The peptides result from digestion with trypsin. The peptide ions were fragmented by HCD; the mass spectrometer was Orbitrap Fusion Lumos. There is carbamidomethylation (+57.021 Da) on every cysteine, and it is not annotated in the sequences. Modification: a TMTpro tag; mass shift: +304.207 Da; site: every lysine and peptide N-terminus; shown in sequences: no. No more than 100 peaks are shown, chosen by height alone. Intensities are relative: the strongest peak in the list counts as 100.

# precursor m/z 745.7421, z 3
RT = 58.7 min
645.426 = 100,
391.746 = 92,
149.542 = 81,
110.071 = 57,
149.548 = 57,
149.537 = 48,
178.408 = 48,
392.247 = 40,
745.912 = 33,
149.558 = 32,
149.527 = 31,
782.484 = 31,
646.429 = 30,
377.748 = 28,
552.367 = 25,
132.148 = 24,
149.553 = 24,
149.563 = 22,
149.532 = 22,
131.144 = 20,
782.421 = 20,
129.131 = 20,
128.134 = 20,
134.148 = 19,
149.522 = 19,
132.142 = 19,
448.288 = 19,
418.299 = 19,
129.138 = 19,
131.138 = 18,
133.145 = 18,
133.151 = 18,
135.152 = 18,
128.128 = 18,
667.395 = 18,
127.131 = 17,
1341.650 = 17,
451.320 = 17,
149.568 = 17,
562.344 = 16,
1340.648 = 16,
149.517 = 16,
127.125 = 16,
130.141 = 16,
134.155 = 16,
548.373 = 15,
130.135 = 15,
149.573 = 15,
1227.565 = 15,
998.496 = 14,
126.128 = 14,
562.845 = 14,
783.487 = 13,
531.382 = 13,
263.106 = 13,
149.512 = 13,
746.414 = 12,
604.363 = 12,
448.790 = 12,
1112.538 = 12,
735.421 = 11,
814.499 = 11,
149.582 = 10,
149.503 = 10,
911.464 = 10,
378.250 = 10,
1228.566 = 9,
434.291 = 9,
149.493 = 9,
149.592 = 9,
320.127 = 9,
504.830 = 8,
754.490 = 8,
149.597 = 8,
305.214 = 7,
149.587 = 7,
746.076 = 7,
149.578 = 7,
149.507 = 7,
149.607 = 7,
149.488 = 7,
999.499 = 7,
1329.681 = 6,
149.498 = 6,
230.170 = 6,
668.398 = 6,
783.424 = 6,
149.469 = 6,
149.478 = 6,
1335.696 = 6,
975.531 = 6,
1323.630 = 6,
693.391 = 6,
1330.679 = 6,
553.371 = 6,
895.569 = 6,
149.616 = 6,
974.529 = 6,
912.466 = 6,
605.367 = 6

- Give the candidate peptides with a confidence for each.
  LLNHILDNSEDDTK
Chance of being right: 0.99

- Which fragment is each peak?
  451.32 = y1 | 552.37 = y2 | 667.40 = y3 | 782.42 = y4 | 911.46 = y5 | 998.50 = y6 | 1112.54 = y7 | 1227.57 = y8 | 1340.65 = y9 | 418.30 = b1 | 531.38 = b2 | 645.43 = b3 | 782.48 = b4 | 391.75 = b4^2 | 895.57 = b5 | 448.29 = b5^2 | 504.83 = b6^2 | 562.34 = b7^2 | 434.29 = y1-17 | 1323.63 = y9-17 | 754.49 = a4 | 110.07 = H immonium | 305.21 = intact tag | 126.13 = reporter ion | 127.13 = reporter ion | 127.13 = reporter ion | 128.13 = reporter ion | 128.13 = reporter ion | 129.13 = reporter ion | 129.14 = reporter ion | 130.14 = reporter ion | 130.14 = reporter ion | 131.14 = reporter ion | 131.14 = reporter ion | 132.14 = reporter ion | 132.15 = reporter ion | 133.15 = reporter ion | 133.15 = reporter ion | 134.15 = reporter ion | 134.16 = reporter ion | 135.15 = reporter ion | 392.25 = b4^2+i | 448.79 = b5^2+i | 553.37 = y2+i | 562.85 = b7^2+i | 646.43 = b3+i | 668.40 = y3+i | 783.42 = y4+i | 783.49 = b4+i | 912.47 = y5+i | 999.50 = y6+i | 1228.57 = y8+i | 1341.65 = y9+i

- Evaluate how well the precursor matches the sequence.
  The calculated m/z is 745.7419, so the error is +0.2 ppm.

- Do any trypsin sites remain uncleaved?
  Missed cleavages: none.

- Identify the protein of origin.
  Proteasome activator complex subunit 4 (PSME4, Q14997), residues 875 to 888.

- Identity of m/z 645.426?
  That peak, m/z 645.426, is b3: the first 3 residues (LLN), charge 1+.